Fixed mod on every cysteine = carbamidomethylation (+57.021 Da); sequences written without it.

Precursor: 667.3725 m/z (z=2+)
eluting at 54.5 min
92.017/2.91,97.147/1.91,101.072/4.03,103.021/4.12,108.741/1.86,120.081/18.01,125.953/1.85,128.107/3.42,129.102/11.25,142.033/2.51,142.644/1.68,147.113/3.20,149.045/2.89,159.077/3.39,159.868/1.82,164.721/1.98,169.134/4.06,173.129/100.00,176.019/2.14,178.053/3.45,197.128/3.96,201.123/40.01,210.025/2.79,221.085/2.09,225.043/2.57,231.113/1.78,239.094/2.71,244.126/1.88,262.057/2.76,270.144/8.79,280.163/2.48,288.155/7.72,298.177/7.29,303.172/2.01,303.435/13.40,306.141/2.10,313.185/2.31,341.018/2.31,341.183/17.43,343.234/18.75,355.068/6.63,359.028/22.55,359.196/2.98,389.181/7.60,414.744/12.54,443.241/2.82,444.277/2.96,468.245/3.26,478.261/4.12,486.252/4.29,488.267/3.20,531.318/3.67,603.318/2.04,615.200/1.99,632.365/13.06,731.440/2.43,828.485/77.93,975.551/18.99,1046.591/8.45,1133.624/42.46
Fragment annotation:
mz,ion
147.113,y1
343.234,y3
444.277,y4
531.318,y5
632.365,y6
731.440,y7
828.485,y8
414.744,y8^2+
975.551,y9
1046.591,y10
1133.624,y11
201.123,b2
288.155,b3
359.196,b4
603.318,b6
129.102,y1-H2O
270.144,b3-H2O
341.183,b4-H2O
173.129,a2
159.077,SA internal
169.134,PV-CO internal
197.128,PV internal
298.177,PVT internal
120.081,imm F
Best candidate: TVSAFPVTSTPVK [0.99]
Precursor error: +1.1 ppm
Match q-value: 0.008
Neutral mass: 1332.730 Da
Stretches of unproven order: T1-V2, P11-V12

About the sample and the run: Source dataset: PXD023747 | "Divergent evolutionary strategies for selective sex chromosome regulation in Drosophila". The sample originates from Drosophila virilis. FLAG pull-down; on-bead trypsin digestion, reduction, alkylation, desalting; Ultimate 3000 nanoLC, 15 cm ReproSil C18-AQ column, 50-min acetonitrile gradient; Q Exactive HF, data-dependent top-10 acquisition, label-free. The sample: treatment: FLAG pull-down of MSL2vir-FLAG; extract: anti-FLAG affinity purification, on-bead tryptic digest. Proteolytic enzyme: trypsin. Tandem mass spectra were obtained on Q Exactive HF by means of HCD fragmentation.